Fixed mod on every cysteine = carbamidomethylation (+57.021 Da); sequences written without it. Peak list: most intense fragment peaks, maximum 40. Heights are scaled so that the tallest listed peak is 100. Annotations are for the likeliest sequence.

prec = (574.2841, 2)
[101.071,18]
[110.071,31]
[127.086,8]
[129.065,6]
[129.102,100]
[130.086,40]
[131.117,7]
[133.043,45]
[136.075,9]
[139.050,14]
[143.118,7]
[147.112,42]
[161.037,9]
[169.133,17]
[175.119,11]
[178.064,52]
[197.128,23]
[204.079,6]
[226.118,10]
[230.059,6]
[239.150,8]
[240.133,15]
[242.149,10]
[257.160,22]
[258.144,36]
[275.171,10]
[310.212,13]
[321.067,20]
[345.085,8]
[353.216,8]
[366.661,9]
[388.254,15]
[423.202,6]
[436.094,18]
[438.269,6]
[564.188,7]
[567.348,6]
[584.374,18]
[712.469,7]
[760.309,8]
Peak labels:
129.102,y1-18
133.043,a1
147.112,y1
130.086,y1-17
258.144,y2-17
257.160,y2-18
321.067,b2
584.374,y5
101.071,immonium Q
436.094,b3
388.254,y3
310.212,internal-PVL
275.171,y2
760.309,b6
712.469,y6
564.188,b4
567.348,y5-17
438.269,internal-PVLQ
First choice: CCDKPVLQK
Assignment confidence: 99%
Close rivals: none in contention
Monoisotopic mass: 1146.5526 Da
Mass error: +1.0 ppm
Matched intensity: 60%
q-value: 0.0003
Source protein: Albumin (Alb, P02770)
Residues: 302-310
Protein's organism: Rattus norvegicus
Peptide ends: one end was not made by the enzyme

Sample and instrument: The sample derives from Rattus norvegicus. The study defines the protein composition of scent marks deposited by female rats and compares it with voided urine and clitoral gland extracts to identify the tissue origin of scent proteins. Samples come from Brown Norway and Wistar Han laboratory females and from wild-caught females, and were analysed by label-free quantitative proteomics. Sample conditions: method: nanoLC-MS/MS, data-dependent acquisition, label-free. Proteins were subjected to digestion with trypsin.